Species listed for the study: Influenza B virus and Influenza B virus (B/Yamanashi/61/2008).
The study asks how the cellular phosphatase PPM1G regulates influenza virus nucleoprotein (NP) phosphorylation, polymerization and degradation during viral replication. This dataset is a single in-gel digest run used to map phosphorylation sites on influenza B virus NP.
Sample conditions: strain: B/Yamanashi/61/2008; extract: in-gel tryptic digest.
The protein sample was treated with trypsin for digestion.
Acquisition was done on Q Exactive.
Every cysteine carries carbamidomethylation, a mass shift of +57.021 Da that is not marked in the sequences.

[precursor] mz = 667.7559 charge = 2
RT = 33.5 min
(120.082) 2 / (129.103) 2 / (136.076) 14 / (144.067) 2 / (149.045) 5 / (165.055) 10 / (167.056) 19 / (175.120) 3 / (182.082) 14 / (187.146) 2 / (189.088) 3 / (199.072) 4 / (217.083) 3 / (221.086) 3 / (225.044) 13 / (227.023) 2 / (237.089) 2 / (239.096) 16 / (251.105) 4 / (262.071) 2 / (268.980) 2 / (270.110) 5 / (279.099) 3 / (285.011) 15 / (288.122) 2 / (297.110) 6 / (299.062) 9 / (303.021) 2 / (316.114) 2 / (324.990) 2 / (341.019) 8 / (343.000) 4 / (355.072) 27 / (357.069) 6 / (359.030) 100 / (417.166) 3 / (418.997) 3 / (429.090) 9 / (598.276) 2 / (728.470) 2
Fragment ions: 182.082 -> y1 | 297.110 -> y2 | 217.083 -> b2 | 288.122 -> b3 | 417.166 -> b4 | 279.099 -> y2-H2O | 199.072 -> b2-H2O | 270.110 -> b3-H2O | 189.088 -> a2 | 136.076 -> immonium Y
Putative IDs: {"DTAEDYDDLDY": 0.99}
Modified residues: none | Error: +10.4 ppm | Cleavages seen: 5 of 10 | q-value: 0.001 | Protein: Nucleoprotein (NP, A0A6G9JWQ2) | Location: 550-560 | Order not shown by the fragments: D1-T2, D5-L9